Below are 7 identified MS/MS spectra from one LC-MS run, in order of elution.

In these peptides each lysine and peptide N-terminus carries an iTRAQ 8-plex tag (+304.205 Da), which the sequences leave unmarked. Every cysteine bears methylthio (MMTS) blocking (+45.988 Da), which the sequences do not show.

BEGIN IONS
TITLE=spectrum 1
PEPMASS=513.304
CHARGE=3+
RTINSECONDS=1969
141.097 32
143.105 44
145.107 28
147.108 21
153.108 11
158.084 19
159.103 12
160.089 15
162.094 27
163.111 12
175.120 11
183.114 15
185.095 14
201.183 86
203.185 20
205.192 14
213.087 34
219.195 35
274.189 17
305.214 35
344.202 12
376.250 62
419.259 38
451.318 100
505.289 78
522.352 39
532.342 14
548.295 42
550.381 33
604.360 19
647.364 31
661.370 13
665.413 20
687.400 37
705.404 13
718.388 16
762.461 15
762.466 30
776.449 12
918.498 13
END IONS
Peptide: AEVTAPDVK 0.99
Annotated peaks: 305.214 [tag ion]; 376.250 [b1]; 451.318 [y1]; 505.289 [b2]; 550.381 [y2]; 604.360 [b3]; 665.413 [y3]; 687.400 [b4-H2O]; 705.404 [b4]; 762.466 [y4]; 776.449 [b5]

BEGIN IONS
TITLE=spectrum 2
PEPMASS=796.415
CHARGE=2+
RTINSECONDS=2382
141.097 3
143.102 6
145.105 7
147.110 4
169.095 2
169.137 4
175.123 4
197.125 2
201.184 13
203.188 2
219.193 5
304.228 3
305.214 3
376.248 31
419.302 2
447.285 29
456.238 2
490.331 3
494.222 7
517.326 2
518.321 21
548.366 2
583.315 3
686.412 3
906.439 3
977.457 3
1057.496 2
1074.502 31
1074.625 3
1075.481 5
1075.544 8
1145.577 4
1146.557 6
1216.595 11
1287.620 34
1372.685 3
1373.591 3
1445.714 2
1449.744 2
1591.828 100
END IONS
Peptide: AAAPAPVSEAVCR 0.99
Annotated peaks: 305.214 [tag ion]; 376.248 [b1]; 447.285 [b2]; 490.331 [a3]; 494.222 [y4]; 518.321 [b3]; 686.412 [b5]; 977.457 [y9]; 1074.502 [y10]; 1591.828 [prec]

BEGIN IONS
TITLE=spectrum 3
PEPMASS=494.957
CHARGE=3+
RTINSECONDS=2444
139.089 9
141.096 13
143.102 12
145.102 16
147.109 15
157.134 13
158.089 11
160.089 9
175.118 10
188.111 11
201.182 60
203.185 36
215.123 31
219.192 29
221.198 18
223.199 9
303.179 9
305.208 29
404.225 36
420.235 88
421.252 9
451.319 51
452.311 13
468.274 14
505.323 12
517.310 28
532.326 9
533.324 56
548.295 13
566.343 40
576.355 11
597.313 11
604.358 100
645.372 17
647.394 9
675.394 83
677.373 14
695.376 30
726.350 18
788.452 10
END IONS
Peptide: DLAALEDK 0.99
Annotated peaks: 420.235 [b1]; 451.319 [y1]; 505.323 [a2]; 532.326 [y7^2]; 533.324 [b2]; 566.343 [y2]; 576.355 [a3]; 604.358 [b3]; 675.394 [b4]; 677.373 [y3-H2O]; 695.376 [y3]

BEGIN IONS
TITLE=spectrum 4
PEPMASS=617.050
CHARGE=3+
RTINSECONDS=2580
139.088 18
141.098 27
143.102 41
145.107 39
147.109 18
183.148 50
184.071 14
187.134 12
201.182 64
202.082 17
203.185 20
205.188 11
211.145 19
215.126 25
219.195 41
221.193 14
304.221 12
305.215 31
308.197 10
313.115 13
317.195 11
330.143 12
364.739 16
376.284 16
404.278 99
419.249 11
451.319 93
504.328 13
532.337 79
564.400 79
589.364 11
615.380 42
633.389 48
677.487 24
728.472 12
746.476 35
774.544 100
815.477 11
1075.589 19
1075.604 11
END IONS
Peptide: VQTLSNQPLLK 0.99
Annotated peaks: 183.148 [internal-PL-CO]; 184.071 [internal-SN-H2O]; 202.082 [internal-SN]; 211.145 [internal-PL]; 305.215 [tag ion]; 330.143 [internal-SNQ]; 376.284 [a1]; 404.278 [b1]; 451.319 [y1]; 532.337 [b2]; 564.400 [y2]; 615.380 [b3-H2O]; 633.389 [b3]; 677.487 [y3]; 728.472 [b4-H2O]; 746.476 [b4]; 774.544 [y4]; 815.477 [b5-H2O]; 1075.604 [b7]

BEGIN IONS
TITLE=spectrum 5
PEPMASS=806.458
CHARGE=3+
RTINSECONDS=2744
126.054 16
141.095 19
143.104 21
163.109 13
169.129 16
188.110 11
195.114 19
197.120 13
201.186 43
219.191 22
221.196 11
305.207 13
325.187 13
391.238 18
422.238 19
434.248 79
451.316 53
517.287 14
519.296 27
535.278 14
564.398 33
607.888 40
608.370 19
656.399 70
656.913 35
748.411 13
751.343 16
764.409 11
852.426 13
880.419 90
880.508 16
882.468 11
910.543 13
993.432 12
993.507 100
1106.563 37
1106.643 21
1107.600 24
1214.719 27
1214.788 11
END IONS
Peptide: ETSEELLPPPVQTQIK 0.90
Annotated peaks: 195.114 [internal-PP]; 325.187 [internal-PVQ]; 422.238 [internal-PPVQ]; 434.248 [b1]; 451.316 [y1]; 517.287 [b2-H2O]; 564.398 [y2]; 656.399 [y9^2]; 852.426 [a5]; 880.419 [b5]; 993.507 [b6]; 1214.719 [y8]

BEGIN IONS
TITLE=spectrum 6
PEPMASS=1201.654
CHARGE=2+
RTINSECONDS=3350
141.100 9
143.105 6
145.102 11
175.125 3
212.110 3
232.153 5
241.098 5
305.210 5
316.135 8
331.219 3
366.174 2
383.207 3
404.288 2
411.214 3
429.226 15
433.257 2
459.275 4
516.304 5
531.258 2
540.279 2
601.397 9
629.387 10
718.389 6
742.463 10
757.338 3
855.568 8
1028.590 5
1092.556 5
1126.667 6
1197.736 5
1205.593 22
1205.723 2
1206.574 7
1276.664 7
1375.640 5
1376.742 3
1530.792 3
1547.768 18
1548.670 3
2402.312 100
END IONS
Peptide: PGGLLLGDVAPNFEANTTVGR 0.90
Annotated peaks: 516.304 [b3]; 601.397 [a4]; 629.387 [b4]; 718.389 [y7]; 742.463 [b5]; 855.568 [b6]; 1126.667 [b9]; 1197.736 [b10]; 1205.593 [y11]; 1547.768 [y15]; 2402.312 [prec]

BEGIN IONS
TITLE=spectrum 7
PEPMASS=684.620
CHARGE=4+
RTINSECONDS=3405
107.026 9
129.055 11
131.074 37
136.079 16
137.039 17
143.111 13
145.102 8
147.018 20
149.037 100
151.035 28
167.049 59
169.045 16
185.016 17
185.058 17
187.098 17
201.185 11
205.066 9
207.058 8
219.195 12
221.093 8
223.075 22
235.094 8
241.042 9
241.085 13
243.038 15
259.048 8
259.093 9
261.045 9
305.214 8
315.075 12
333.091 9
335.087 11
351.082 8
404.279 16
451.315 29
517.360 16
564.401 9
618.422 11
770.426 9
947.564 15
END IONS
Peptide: VLTAEELNAAQTSVAYGCIK 0.90
Annotated peaks: 305.214 [tag ion]; 404.279 [b1]; 451.315 [y1]; 517.360 [b2]; 564.401 [y2]; 618.422 [b3]; 770.426 [y4]

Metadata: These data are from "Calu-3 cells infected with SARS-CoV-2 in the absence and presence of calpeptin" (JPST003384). Species: Homo sapiens. Experimental condition: strain: Calu-3; material: cells. Protease: trypsin. Note that the instrument was TripleTOF 5600.